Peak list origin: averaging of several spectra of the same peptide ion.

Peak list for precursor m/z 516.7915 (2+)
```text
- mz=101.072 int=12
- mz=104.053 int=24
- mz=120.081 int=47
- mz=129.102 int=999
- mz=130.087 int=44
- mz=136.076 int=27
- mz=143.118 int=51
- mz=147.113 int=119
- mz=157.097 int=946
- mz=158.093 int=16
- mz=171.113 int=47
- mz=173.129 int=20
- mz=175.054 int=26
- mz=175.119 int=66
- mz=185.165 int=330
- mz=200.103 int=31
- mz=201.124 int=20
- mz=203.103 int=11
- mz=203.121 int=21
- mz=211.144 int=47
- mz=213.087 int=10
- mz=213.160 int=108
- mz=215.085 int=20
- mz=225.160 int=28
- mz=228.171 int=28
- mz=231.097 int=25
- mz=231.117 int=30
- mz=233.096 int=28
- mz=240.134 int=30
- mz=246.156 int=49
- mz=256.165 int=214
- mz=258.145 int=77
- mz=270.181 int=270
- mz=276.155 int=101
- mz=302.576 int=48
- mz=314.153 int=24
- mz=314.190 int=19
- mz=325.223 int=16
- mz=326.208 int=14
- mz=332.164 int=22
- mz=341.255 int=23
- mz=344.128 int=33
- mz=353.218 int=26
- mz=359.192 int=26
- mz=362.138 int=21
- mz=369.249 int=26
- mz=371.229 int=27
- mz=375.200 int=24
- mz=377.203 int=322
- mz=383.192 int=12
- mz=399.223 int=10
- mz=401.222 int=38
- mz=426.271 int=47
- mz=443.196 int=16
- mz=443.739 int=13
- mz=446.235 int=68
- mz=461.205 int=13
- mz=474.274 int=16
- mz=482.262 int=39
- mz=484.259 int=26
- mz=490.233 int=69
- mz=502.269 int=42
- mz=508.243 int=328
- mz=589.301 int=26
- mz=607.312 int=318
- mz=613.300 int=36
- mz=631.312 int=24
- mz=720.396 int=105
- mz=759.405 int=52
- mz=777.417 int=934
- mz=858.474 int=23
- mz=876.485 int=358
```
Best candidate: (carb)-LVGLVMTEK
Estimated confidence: confident, 99%
Modified residues: carbamylation on the N-terminus | Chemical formula: C45H81N11O14S | Calculated monoisotopic mass: 1031.5685 Da | Bonds covered: 8 of 8 | From protein: Aminomethyltransferase (gcvT, P27248) | Residues whose order the peaks leave open: none
Peak labels: y1 147.113, y2 276.155, y3 377.203, y4 508.243, y5 607.312, y6 720.396, y7 777.417, y8 876.485, b1 157.097, b2 256.165, b4 426.271, y1-17 130.087, y2-18 258.145, y3-18 359.192, y4-18 490.233, y5-18 589.301, y7-18 759.405, y8-18 858.474, a1 129.102, a2 228.171, internal GL-28 143.118, internal GL 171.113, internal LV-28 185.165, internal TE-28 203.103, internal VM-28 203.121, internal TE-18 213.087, internal LV 213.160, internal MT-18 215.085, internal TE 231.097, internal VM 231.117, internal MT 233.096, internal VGL 270.181, internal VMT-18 314.153, internal VMT 332.164, internal MTE-18 344.128, internal MTE 362.138, internal VGLV 369.249, internal GLVM 401.222, internal VMTE 461.205, imm M 104.053

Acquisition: In terms of species, the sample is from Escherichia coli. The fragments were produced by HCD.